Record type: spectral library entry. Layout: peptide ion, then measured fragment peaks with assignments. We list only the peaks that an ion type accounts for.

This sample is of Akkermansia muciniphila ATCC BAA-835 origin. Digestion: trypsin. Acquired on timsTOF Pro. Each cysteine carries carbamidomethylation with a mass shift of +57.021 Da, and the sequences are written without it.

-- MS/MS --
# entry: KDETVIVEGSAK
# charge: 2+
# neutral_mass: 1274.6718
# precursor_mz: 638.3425
m/z,intensité,attribution
356.15,1,b3-NH3+
362.20,1,y4+
491.24,2,y5+
555.28,2,b5-H2O+
573.29,3,b5+
590.31,3,y6+
686.37,2,b6+
703.39,5,y7+
802.46,2,y8+
903.51,1,y9+
1147.58,2,y11+
1275.67,100,p+
Estimated probability: 0.99

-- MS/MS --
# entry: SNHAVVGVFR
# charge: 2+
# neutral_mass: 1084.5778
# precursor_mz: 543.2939
m/z,intensité,attribution
308.17,2,internal-HAV
321.13,4,b3-H2O+
322.11,2,b3-NH3+
339.14,11,b3+
382.19,1,a4+
393.15,4,b4-NH3+
410.18,11,b4+
461.25,2,y4-NH3+
478.28,8,y4+
492.22,2,b5-NH3+
499.78,3,y9++
509.24,8,b5+
534.29,4,p-H2O++
577.34,19,y5+
608.31,3,b6+
676.41,26,y6+
747.45,34,y7+
884.51,24,y8+
911.47,2,b9+
1085.58,100,p+
Estimated probability: 0.99

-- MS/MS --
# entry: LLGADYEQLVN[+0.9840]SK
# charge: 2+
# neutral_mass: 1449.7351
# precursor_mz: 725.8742
m/z,intensité,attribution
199.18,10,a2+
234.15,9,y2+
242.15,16,internal-LGA
284.19,29,b3+
349.17,49,y3+
355.24,35,b4+
357.18,16,internal-LGAD
448.24,47,y4+
456.25,96,internal-QLVN[+0.9840]
470.26,17,b5+
536.19,21,internal-DYEQ
561.32,27,y5+
603.79,16,y11-H2O++
615.31,13,b6-H2O+
633.32,27,b6+
672.35,13,y6-NH3+
689.38,46,y6+
716.86,21,p-H2O++
818.42,91,y7+
890.42,13,b8+
981.48,37,y8+
1096.51,28,y9+
1224.58,100,y11+
1337.66,93,y12+
Estimated probability: 0.98